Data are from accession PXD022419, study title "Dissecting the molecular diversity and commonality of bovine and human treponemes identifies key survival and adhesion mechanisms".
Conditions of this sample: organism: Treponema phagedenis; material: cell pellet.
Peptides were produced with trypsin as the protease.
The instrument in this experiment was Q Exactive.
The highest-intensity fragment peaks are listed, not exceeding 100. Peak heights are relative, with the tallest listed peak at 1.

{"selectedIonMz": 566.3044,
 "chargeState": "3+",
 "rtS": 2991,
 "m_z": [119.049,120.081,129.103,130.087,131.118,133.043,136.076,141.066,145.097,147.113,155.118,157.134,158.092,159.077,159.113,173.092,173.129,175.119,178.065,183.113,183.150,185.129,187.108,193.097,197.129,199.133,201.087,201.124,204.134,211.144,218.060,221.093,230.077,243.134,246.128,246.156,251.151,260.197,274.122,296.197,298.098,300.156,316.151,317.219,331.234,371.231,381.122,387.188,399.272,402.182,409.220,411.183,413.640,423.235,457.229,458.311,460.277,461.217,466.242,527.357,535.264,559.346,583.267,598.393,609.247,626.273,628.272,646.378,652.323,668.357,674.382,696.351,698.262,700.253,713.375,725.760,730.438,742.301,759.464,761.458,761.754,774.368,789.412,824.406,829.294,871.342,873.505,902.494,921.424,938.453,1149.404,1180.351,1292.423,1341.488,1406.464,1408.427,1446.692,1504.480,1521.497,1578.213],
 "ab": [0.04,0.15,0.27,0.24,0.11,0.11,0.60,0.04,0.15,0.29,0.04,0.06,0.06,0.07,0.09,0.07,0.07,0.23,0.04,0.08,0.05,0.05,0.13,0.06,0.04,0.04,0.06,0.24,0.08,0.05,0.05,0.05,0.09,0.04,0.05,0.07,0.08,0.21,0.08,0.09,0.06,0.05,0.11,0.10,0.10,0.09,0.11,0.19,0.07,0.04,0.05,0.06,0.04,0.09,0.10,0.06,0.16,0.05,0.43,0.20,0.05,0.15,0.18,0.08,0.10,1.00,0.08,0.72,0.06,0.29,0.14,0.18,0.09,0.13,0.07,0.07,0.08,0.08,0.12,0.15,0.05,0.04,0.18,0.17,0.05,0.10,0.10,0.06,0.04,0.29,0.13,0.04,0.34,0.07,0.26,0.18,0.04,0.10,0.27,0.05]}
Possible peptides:
* TALHC[Carbamidomethyl]LQNISVEALK (confidence 90%)
Mods: carbamidomethylation on C5
Molecular formula: C73H125N21O23S
Share of listed intensity explained: 35%
Cleavages seen: 12 of 14
Protein match: Uncharacterized protein (FUT82_10700, A0A0B7GVI7)
Location: 108-122
Annotated peaks:
129.103  y1-H2O
130.087  y1-NH3
133.043  imm. C(cam)
145.097  a2
147.113  y1
173.092  b2
260.197  y2
300.156  internal-VEA
316.151  internal-SVE
331.234  y3
371.231  y7-H2O++
387.188  internal-SVEA
402.182  internal-C[Carbamidomethyl]LQ
411.183  internal-LHC[Carbamidomethyl]
423.235  b4
460.277  y4
461.217  b8-NH3++
559.346  y5
583.267  b5
646.378  y6
668.357  a6
696.351  b6
759.464  y7
824.406  b7
873.505  y8
921.424  b8-NH3
938.453  b8